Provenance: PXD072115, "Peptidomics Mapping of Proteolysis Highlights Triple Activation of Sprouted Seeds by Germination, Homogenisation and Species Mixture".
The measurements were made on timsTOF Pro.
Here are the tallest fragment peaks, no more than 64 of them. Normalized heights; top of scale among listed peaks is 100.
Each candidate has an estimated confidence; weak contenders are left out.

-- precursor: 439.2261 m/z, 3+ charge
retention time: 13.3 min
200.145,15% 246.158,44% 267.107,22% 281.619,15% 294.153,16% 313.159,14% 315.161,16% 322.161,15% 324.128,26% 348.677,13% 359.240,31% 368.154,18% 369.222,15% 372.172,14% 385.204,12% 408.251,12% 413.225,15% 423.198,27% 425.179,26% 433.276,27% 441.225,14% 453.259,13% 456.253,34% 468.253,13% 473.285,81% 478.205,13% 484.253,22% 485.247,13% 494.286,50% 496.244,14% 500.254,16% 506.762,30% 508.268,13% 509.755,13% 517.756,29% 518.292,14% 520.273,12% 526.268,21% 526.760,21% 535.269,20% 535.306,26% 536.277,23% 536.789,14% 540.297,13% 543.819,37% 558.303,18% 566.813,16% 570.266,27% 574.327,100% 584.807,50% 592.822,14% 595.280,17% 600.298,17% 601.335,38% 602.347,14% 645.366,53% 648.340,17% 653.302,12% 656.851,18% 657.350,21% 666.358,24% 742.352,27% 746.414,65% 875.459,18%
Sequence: FVGHETATNIAR [strong, 90%]
PTMs: none; Calculated monoisotopic mass: 1314.6680 Da; Matched intensity: 50%; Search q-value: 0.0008; Species: Cicer arietinum; Termini: one end was not made by the enzyme; Residues whose order the peaks leave open: A11-R12
Fragment matches:
y2: 246.158
y3: 359.240
y4: 473.285
y5: 574.327
y6: 645.366
y7: 746.414
y8: 875.459
y9^2: 506.762
y10^2: 535.269
y11^2: 584.807
b4: 441.225
b5: 570.266
b7: 742.352
y4-17: 456.253
y10-18^2: 526.268
b6-18: 653.302
b10-18^2: 526.760
int HE: 267.107
int GHE: 324.128
int HET: 368.154
int VGHE: 423.198
int GHET: 425.179